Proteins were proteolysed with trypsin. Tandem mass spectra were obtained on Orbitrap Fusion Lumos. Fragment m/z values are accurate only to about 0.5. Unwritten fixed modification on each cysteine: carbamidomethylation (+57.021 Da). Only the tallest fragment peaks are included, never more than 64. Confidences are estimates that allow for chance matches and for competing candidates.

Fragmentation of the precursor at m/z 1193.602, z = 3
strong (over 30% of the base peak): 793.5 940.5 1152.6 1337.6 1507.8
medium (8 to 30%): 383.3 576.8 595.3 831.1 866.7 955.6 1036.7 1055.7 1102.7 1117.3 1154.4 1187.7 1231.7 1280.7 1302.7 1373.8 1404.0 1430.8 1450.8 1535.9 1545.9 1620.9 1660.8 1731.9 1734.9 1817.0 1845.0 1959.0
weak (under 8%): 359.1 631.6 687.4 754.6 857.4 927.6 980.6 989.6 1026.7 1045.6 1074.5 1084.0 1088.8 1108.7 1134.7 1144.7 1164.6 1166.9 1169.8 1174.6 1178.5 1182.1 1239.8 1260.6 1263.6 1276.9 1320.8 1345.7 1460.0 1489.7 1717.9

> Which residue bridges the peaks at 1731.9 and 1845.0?
The gap is 113.1, which matches leucine or isoleucine (L/I), residue mass 113.1.

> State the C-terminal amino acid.
R = arginine.

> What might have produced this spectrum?
  ISISGIREVFEAAGDDAINLGLGQPDFPTPDHAR [99%]

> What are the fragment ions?
383.3 → y3
576.8 → y10++
595.3 → y5
687.4 → b13++
754.6 → y14++
793.5 → y7
831.1 → b16++
857.4 → b17-H2O++
866.7 → b17++
927.6 → a9
940.5 → y8
955.6 → b9
1036.7 → b20++
1055.7 → y9
1102.7 → b10
1152.6 → y10
1174.6 → y23++
1187.7 → p-H2O+++
1231.7 → b11
1263.6 → y11-NH3
1280.7 → y11
1302.7 → b12
1337.6 → y12
1373.8 → b13
1430.8 → b14
1450.8 → y13
1489.7 → y14-H2O
1507.8 → y14
1545.9 → b15
1620.9 → y15
1660.8 → b16
1717.9 → y16-NH3
1731.9 → b17
1734.9 → y16
1817.0 → a18
1845.0 → b18
1959.0 → b19

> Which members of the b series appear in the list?
b9, b10, b11, b12, b13, b14, b15, b16, b17, b18, b19 and b20.

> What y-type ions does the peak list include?
y3, y5, y7, y8, y9, y10, y11, y12, y13, y14, y15, y16 and y23.

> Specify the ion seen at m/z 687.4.
The m/z 687.4 peak is b13++, meaning the first 13 residues (ISISGIREVFEAA), charge 2+.

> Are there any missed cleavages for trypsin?
After R7; 1 in total.